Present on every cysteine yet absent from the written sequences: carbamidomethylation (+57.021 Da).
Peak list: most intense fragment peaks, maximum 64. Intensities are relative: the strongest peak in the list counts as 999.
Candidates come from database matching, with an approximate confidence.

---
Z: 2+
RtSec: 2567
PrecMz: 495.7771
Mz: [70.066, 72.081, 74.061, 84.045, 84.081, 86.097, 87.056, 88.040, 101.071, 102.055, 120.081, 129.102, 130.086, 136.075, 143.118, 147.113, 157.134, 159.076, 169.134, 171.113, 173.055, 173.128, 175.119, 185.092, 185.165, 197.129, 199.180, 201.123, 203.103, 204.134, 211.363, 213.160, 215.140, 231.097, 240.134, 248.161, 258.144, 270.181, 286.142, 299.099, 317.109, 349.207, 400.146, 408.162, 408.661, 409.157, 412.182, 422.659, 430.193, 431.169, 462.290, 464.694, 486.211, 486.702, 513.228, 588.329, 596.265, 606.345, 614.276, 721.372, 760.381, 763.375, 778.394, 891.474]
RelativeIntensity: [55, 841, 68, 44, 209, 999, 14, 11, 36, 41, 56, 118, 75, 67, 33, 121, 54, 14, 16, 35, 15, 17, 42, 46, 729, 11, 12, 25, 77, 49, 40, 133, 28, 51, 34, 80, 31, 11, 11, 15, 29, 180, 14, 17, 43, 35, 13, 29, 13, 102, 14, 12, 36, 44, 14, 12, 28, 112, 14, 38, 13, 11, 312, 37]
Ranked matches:
* VLGN[Deamidated]GSLTTK: very strong
Modified residues: deamidation on N4
Molecular formula: C42H75N11O16
Theoretical neutral mass: 989.5393 Da
Precursor error: +0.3 ppm
Intensity explained: 81%
Backbone bonds with an ion: 8 of 9
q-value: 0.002
Stretches of unproven order: G5-S6
Fragment matches: 147.11: y1; 248.16: y2; 349.21: y3; 462.29: y4; 606.35: y6; 721.37: y7; 778.39: y8; 891.47: y9; 213.16: b2; 270.18: b3; 129.10: y1-H2O; 130.09: y1-NH3; 588.33: y6-H2O; 760.38: y8-H2O; 185.17: a2; 143.12: int(LG-CO); 171.11: int(LG); 173.06: int(GN[Deamidated]); 173.13: int(SL-CO); 185.09: int(TT-H2O); 197.13: int(LT-H2O); 201.12: int(SL); 203.10: int(TT); 215.14: int(LT); 240.13: int(GSL-H2O); 258.14: int(GSL); 286.14: int(LGN[Deamidated]); 317.11: int(GN[Deamidated]GS); 72.08: imm. V; 74.06: imm. T; 84.08: imm. K-NH3; 86.10: imm. L/I

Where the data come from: Fecal proteins reduced (DTT), alkylated (iodoacetamide), SP3 bead clean-up, trypsin digestion, two peptide elution fractions; nanoLC on Acclaim PepMap C18 coupled via TriVersa NanoMate to Q Exactive HF, full MS 350-1550 m/z at 120,000 resolution, label-free. The sample: organism: human gut metagenome; material: feces; clinical group: idiopathic REM sleep behaviour disorder. Proteolysis: trypsin. Which instrument? Q Exactive HF.